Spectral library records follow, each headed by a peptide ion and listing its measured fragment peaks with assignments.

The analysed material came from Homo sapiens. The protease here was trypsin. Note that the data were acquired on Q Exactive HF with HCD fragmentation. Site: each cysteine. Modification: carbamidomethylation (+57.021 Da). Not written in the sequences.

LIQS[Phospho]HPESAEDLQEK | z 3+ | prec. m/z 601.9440
110.07 11 imm H
112.05 8
120.08 9
129.10 100 y_1-H2O
130.09 14 y_1-NH3
136.06 25
136.08 13
147.11 29 y_1
152.06 10
155.08 7
167.08 7
175.12 13
195.08 7
199.07 8
199.11 14
199.18 92 a_2
201.12 33
213.47 16
226.12 9
226.16 14
227.10 7
227.18 19 b_2
229.12 6
240.13 18
241.08 11
244.17 12
258.15 18 y_2-H2O
260.20 8
262.79 6
275.10 7
275.17 7
276.16 15 y_2
302.71 15
335.15 7
373.17 9
387.19 10 y_3-NH3
390.20 10
459.56 10
504.29 7
517.30 10 y_4
530.56 6
553.22 7
569.30 8
573.77 7
632.33 12 y_5
640.31 8
666.98 21
669.99 11
676.31 16 y_12-H3PO4²⁺
731.34 35
731.83 61
740.34 19 y_13-H3PO4²⁺
745.83 8
751.68 7
761.37 8 y_6
780.82 17 y_13-NH3²⁺
796.88 10 y_14-H3PO4²⁺
797.38 13 y_14-H3PO4²⁺+i
845.87 6 y_14²⁺
846.37 7 y_14²⁺+i
919.44 8 y_8
946.36 8
1145.53 23 y_10
1488.29 6
Certainty: 98%

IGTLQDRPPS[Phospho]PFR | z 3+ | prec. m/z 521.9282
120.08 8 imm F
129.10 10
135.73 5
136.06 15
143.12 8 a_2
149.05 9
151.04 5
167.06 14
169.13 8
171.11 27 b_2
175.12 18 y_1
187.14 11
222.13 5
223.06 12
226.16 9
235.11 5
242.15 7 internal-LQ
254.15 16 b_3-H2O
272.16 15 b_3
278.63 6
281.05 7
283.05 6
299.06 27
300.06 23
301.06 28
302.70 19
315.20 5
319.20 5
325.93 6
339.24 7
347.97 7
415.68 5
417.03 8
418.03 19
419.24 37 y_3
422.09 7
422.11 8
458.78 6
468.73 10 y_7²⁺
477.25 18 y_8-H3PO4²⁺
478.23 8
526.24 18 y_8²⁺
532.28 6
541.28 42 y_9-H3PO4²⁺
549.82 5
581.76 15 y_9-NH3²⁺
597.82 24 y_10-H3PO4²⁺
627.59 5
646.81 6 y_10²⁺
647.31 7 y_10²⁺+i
648.35 27 y_11-H3PO4²⁺
667.85 21
676.86 100 y_12-H3PO4²⁺
682.37 8 y_6-H3PO4
685.86 7
686.36 8
697.34 6 y_11²⁺
697.84 9 y_11²⁺+i
716.84 11 y_12-H2O²⁺
717.34 11 y_12-NH3²⁺
725.85 23 y_12²⁺
786.45 6
934.47 15
1440.82 5
Certainty: 99%

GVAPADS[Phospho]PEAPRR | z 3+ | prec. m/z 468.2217
112.09 3 imm R-NH3
120.08 7
129.10 51 a_2
136.06 4
141.10 11 internal-AP-CO
147.11 3
155.12 2
157.10 53 b_2
169.10 9 internal-AP
175.12 9 y_1
183.11 7
212.43 5
215.14 3
228.13 13 b_3
250.16 7 y_4²⁺
258.09 2
261.68 4
267.15 2
272.17 5
275.68 3
284.12 3 internal-PAD
302.86 2
312.19 2
353.15 8
359.85 15
363.21 27 y_6²⁺
378.18 5
386.51 2
392.51 100 y_10³⁺
397.72 13 y_7-H3PO4²⁺
404.22 3
416.19 8 y_11³⁺
428.27 5 y_3
429.56 3
435.23 5
435.56 8 parent-H3PO4³⁺
446.70 4 y_7²⁺
450.28 3
451.12 3 internal-PADS[Phospho]
451.27 4
455.23 18 y_8-H3PO4²⁺
462.22 2 parent-H2O³⁺
490.75 26 y_9-H3PO4²⁺
498.27 7
499.31 4 y_4
504.22 4 y_8²⁺
504.75 7
505.77 2
530.27 3
539.28 91 y_10-H3PO4²⁺
539.74 18 y_9²⁺
550.35 4
554.75 3
565.79 5 b_12-H3PO4²⁺
574.79 34 y_11-H3PO4²⁺
588.26 24 y_10²⁺
614.78 2 b_12²⁺
623.78 8 y_11²⁺
628.29 2
658.30 2
724.32 4
725.41 7 y_6
755.35 4
1228.29 3
Certainty: 99%

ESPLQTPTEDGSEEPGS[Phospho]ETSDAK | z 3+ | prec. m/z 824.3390
129.10 9 y_1-H2O
136.06 9
147.11 13 y_1
183.15 10 internal-PL-CO
199.07 9 b_2-H2O
199.11 8 internal-TP
211.14 11 internal-PL
217.08 11 b_2
218.15 32 y_2
228.17 6
241.08 7 internal-EE-H2O
259.09 6 internal-EE
296.12 18 b_3-H2O
302.71 12
310.14 7
333.18 6 y_3
339.20 45 internal-PLQ
346.12 6 internal-TED
381.21 6
409.21 9 b_4-H2O
420.21 8 y_4
422.24 7
426.24 7 internal-SPLQ
427.22 9 b_4
437.20 26 y_9-H3PO4²⁺
440.25 14 internal-PLQT
443.18 8 internal-PTED
446.21 10
486.19 100 y_9²⁺
492.72 8
493.22 9
518.17 7
521.26 14 y_5
537.27 11 b_5-H2O
555.28 22 b_5
620.30 6
638.32 22 b_6-H2O
650.30 7 y_6
656.25 10
656.33 26 b_6
698.27 9
716.28 6
719.32 10 y_7-H3PO4
754.23 8
776.34 17 y_8-H3PO4
799.31 8
817.32 7
827.31 10
845.32 27
850.35 6
859.36 11 y_17-H3PO4²⁺
859.86 15 y_17-H3PO4²⁺+i
873.40 61 y_9-H3PO4
874.32 7 y_8
891.41 15
908.34 11 y_17²⁺
909.88 7 y_18-H3PO4²⁺
910.39 15
946.37 13
958.87 7 y_18²⁺
971.37 74 y_9
983.47 7 b_9
1483.62 7
1501.64 7
Certainty: 99%